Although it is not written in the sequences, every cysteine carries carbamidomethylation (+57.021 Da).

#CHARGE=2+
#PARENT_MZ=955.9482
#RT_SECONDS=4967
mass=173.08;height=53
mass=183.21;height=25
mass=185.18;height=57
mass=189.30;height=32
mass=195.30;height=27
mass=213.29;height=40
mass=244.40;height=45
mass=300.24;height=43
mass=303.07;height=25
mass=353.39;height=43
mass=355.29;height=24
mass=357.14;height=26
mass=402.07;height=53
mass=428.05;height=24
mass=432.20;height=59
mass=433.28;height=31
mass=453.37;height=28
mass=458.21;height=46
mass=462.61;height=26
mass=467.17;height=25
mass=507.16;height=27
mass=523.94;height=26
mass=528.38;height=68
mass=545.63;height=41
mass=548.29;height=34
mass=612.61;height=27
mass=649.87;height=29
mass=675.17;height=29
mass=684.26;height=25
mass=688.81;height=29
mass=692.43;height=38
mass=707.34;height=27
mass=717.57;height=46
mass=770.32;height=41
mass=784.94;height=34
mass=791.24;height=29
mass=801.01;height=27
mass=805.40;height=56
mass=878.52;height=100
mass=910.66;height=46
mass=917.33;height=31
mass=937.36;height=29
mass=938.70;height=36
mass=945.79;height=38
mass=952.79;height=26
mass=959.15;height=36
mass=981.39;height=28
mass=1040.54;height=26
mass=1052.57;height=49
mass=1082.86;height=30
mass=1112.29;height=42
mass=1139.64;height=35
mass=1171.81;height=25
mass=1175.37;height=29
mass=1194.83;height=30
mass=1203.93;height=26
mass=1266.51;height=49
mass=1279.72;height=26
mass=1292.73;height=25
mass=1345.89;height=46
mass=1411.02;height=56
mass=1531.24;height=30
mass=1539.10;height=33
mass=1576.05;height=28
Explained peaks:
467.17  y3 +EYR
910.66  y7
981.39  y8 +A
1052.57  y9 +A
1194.83  y11 +AA
1411.02  y13 +TD
1539.10  y14 +Q
173.08  b2 +AT
717.57  b7
1292.73  y12-NH3
355.29  b4-H2O
Putative peptide: ATEAQTDAAAAALMQEYR 0.99
Modified residues: none | Theoretical neutral mass: 1909.8840 Da | Mass error: -1.1 ppm | Matched intensity: 18% | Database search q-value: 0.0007 | Protein: RNA-binding protein RO60 (rsr, Q9RUW8) | Taxon: Deinococcus radiodurans | Measured neutral mass: 1909.882 Da

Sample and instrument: The protease here was trypsin. The technique used to fragment the peptides was HCD. Fragments were measured at unit resolution, so match them within 0.5 m/z.